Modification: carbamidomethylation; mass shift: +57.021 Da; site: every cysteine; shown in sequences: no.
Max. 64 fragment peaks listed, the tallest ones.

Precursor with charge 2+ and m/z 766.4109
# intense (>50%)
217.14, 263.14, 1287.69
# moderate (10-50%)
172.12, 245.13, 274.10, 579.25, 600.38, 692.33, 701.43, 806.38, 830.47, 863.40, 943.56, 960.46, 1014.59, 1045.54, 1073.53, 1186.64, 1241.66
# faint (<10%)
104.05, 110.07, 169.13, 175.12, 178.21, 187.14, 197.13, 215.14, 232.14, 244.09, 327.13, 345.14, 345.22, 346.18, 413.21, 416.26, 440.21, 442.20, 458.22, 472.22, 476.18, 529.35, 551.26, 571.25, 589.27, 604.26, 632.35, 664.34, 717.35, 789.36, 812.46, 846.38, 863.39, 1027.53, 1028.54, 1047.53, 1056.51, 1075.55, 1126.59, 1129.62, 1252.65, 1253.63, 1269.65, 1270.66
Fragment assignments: {"175.12": "y1 +R", "232.14": "y2 +G", "345.22": "y3 +I", "416.26": "y4 +A", "529.35": "y5 +L", "600.38": "y6 +A", "701.43": "y7 +T", "830.47": "y8 +E", "943.56": "y9 +L", "1014.59": "y10 +A", "1129.62": "y11 +D", "1186.64": "y12 +G", "1287.69": "y13 +T", "245.13": "b2 +MI", "346.18": "b3 +T", "589.27": "b6 +GDA", "812.46": "y8-H2O", "1270.66": "y13-NH3", "571.25": "b6-H2O", "217.14": "a2", "187.14": "IT-CO internal", "197.13": "IT-H2O internal", "215.14": "IT internal", "244.09": "GDA internal", "274.10": "TGD internal", "345.14": "TGDA internal", "104.05": "immonium M"}
Peptide candidates:
1) MITGDALETALAIGR, probability 0.99
Modifications: none | Molecular formula: C65H114N18O22S | Theoretical neutral mass: 1530.8076 Da | Bond coverage: 13 of 14 | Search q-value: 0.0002

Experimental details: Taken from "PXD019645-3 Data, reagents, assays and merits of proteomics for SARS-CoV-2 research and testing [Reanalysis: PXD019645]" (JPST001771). The proteins underwent trypsin digestion. Instrument | Orbitrap Fusion Lumos.